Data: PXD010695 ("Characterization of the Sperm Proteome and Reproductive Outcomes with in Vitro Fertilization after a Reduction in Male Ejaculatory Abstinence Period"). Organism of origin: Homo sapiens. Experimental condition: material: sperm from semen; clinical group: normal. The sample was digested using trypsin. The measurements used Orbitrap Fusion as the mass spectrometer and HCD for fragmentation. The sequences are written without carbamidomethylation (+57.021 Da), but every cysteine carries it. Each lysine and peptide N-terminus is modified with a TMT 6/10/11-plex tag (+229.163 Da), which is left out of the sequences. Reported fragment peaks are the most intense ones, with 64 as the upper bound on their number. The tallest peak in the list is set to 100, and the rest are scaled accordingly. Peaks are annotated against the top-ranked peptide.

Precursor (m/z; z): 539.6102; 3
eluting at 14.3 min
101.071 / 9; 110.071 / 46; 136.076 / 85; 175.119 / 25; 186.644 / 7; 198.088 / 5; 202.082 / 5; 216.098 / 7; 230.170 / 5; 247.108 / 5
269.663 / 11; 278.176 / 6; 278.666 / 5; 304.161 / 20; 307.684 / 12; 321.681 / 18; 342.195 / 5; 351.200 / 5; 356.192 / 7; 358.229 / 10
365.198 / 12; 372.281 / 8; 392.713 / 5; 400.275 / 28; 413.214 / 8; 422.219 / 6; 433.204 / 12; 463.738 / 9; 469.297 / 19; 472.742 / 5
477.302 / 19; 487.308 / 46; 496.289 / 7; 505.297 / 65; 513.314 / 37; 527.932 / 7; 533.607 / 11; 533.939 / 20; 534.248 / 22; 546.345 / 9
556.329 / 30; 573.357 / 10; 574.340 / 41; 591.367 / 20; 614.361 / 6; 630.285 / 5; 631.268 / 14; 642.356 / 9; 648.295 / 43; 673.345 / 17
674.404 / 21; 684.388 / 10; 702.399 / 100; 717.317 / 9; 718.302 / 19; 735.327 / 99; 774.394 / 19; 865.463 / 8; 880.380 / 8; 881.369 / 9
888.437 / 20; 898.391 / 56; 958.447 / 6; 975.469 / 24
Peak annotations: b3 at 505.297, H immonium at 110.071, y4 at 513.314, y1 at 175.119, y8 at 975.469, y7 at 888.437, precursor-NH3^3+ at 533.939, y6 at 774.394, a3 at 477.302, b4^2+ at 321.681, y5 at 673.345, b5^2+ at 365.198, precursor-H2O^3+ at 533.607, b2 at 358.229, Q immonium at 101.071, b7-H2O^2+ at 463.738, b4 at 642.356, b6-H2O^2+ at 413.214, y4-NH3 at 496.289, b5-H2O^2+ at 356.192, y8-NH3 at 958.447, a4 at 614.361, b6^2+ at 422.219, b7^2+ at 472.742, whole tag at 230.170
Top hit: AGFHSNTCPQLR
Confidence: 99%
Modified residues: only the fixed ones
Elemental formula: C66[13C]4H110N21[15N]O20S
Calculated mass: 1615.8092 Da
Matched intensity: 33%
Backbone bonds with an ion: 8 of 11
Source protein: Isoform 2 of Spermatogenesis-associated protein 24 (SPATA24, Q86W54-2)
Location: 155-166
Precursor neutral mass: 1615.809 Da